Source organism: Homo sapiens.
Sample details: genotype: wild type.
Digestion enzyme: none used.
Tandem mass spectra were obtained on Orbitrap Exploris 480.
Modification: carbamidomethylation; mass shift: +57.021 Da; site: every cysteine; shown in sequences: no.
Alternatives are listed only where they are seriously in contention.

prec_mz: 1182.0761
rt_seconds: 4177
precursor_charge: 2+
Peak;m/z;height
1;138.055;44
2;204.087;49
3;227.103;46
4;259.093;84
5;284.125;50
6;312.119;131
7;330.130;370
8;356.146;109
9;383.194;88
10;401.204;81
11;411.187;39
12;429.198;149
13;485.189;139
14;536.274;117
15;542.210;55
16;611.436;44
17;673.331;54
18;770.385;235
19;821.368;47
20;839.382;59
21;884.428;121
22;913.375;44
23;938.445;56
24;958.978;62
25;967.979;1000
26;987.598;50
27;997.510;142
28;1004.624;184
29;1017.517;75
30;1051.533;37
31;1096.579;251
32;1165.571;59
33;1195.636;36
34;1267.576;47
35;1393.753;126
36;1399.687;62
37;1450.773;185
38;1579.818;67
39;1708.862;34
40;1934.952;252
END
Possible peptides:
1. EEAVPEEEGPTVVLNPHPSLGY, probability 0.99
PTMs: none | Share of listed intensity explained: 83% | Bond coverage: 13 of 21 | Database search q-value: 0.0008 | Organism: Homo sapiens | Stretches of unproven order: P5-E6, P10-V12, P18-Y22
Peak annotations:
ion	m/z
y5	536.274
y6	673.331
y7	770.385
y8	884.428
y9	997.510
y10	1096.579
y13	1393.753
y14	1450.773
y15	1579.818
y16	1708.862
y18	1934.952
y18++	967.979
y19++	1017.517
b2	259.093
b3	330.130
b4	429.198
b8	913.375
b12	1267.576
y18-H2O++	958.978
b3-H2O	312.119
b4-H2O	411.187
a4	401.204
PE internal	227.103
EGP internal	284.125
PEE internal	356.146
PEEE internal	485.189
PEEEG internal	542.210